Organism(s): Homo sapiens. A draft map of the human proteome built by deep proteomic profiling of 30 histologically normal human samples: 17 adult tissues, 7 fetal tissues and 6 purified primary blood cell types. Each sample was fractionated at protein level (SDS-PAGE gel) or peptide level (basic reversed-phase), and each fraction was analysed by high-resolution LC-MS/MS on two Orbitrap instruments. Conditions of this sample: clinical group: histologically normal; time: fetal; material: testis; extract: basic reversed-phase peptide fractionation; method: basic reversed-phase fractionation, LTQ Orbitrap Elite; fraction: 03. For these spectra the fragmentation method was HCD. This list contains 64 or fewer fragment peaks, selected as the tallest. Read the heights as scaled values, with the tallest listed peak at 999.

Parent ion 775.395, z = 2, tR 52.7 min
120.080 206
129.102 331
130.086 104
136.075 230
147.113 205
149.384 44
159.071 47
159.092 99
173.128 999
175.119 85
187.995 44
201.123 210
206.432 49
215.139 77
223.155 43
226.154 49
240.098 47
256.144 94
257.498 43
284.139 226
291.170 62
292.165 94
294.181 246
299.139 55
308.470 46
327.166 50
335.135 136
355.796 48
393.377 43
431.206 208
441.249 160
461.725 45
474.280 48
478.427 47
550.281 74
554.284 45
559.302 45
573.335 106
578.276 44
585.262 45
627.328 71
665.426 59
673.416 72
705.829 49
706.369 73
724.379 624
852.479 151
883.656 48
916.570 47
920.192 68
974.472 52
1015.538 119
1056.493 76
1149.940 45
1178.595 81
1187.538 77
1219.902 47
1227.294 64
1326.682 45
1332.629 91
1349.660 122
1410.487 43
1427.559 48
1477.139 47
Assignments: 147.113 is y1 +K, 294.181 is y2 +F, 441.249 is y3 +F, 627.328 is y4 +W, 724.379 is y5 +P, 852.479 is y6 +K, 1015.538 is y7 +Y, 1178.595 is y8 +Y, 1349.660 is y10 +GN, 201.123 is b2 +SI, 129.102 is y1-H2O, 130.086 is y1-NH3, 1332.629 is y10-NH3, 173.128 is a2, 226.154 is internal-KP, 256.144 is internal-PW-CO, 284.139 is internal-PW, 292.165 is internal-YK, 335.135 is internal-GNY, 431.206 is internal-PWF, 559.302 is internal-KPWF, 578.276 is internal-PWFF, 120.080 is F immonium, 136.075 is Y immonium, 159.092 is W immonium
Putative peptide: SIGNYYKPWFFK
Estimated confidence: high
Modifications: none
Chemical formula: C79H104N16O17
Share of listed intensity explained: 70%
Taxon: Homo sapiens
Neutral mass: 1548.775 Da